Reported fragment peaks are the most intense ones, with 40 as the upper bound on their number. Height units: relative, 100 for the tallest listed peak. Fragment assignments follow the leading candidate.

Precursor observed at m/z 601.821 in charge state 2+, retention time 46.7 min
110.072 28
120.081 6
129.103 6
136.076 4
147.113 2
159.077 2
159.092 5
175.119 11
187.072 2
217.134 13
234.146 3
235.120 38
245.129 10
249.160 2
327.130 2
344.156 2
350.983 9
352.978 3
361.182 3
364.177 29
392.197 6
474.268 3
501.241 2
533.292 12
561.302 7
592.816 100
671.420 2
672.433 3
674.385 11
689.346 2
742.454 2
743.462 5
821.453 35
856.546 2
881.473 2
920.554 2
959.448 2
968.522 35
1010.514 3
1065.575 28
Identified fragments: 110.072 is H immonium, 120.081 is F immonium, 159.077 is int(GE-CO), 175.119 is y(1), 187.072 is int(GE), 217.134 is int(PF-CO), 235.120 is b(2), 245.129 is int(PF), 344.156 is y(3)-NH3, 361.182 is y(3), 364.177 is b(3)-H2O, 392.197 is int(PFF), 474.268 is y(4), 533.292 is y(9)²⁺, 561.302 is y(5), 592.816 is p-H2O²⁺, 674.385 is y(6), 821.453 is y(7), 881.473 is b(8)-H2O, 968.522 is y(8), 1010.514 is b(9)-H2O, 1065.575 is y(9)
Match: HPFFLSLGER (confidence 0.99)
Chemical formula: C57H83N15O14 | Calculated monoisotopic mass: 1201.6244 Da | Matched intensity: 87% | Bonds covered: 8 of 9 | Protein match: Cyclin-dependent kinase 16 (CDK16, Q00536) | Position in protein: 443-452 | Neutral mass: 1201.627 Da

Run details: The sample is from Homo sapiens. Digested with trypsin. Fragmentation was done with HCD.